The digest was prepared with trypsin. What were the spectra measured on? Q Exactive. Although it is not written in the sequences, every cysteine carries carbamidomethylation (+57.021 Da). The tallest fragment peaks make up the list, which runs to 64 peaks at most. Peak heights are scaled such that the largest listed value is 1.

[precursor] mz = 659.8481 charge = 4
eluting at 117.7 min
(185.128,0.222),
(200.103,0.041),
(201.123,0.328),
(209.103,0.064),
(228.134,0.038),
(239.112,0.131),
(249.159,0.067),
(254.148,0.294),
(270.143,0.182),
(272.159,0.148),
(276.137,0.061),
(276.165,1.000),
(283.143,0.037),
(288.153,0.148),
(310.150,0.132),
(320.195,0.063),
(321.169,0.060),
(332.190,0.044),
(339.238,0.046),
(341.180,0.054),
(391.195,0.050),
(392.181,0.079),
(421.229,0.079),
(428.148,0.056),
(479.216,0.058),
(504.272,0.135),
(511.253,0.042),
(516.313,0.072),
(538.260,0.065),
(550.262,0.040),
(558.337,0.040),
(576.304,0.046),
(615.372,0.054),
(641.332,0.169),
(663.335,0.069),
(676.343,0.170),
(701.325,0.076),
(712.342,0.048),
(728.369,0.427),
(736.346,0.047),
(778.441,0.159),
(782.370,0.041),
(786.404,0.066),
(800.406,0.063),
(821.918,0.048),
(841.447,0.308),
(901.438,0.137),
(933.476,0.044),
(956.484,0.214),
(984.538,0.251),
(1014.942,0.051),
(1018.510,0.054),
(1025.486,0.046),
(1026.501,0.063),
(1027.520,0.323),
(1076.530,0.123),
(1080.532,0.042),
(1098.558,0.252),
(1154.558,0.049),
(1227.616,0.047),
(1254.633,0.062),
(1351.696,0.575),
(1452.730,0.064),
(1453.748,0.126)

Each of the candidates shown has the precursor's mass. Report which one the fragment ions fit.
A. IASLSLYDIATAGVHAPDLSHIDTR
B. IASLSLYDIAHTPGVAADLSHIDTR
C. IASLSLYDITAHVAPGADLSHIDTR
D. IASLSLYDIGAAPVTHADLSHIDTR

Answer: B (IASLSLYDIAHTPGVAADLSHIDTR).

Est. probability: 99%
Assignments: y2 +TR at 276.17 | y3 +D at 391.20 | y4 +I at 504.27 | y5 +H at 641.33 | y5++ at 321.17 | y6 +S at 728.37 | y7 +L at 841.45 | y7++ at 421.23 | y8 +D at 956.48 | y9 +A at 1027.52 | y10 +A at 1098.56 | y12 +GV at 1254.63 | y13 +P at 1351.70 | y13++ at 676.34 | y14 +T at 1452.73 | y19++ at 1026.50 | b2 +IA at 185.13 | b3 +S at 272.16 | y10-H2O at 1080.53 | y15-H2O++ at 786.40 | y16-H2O++ at 821.92 | b3-H2O at 254.15 | SL internal at 201.12 | AH internal at 209.10 | GVA internal at 228.13 | HT internal at 239.11 | SLS-H2O internal at 270.14 | SLS internal at 288.15 | AHT internal at 310.15 | LYD internal at 392.18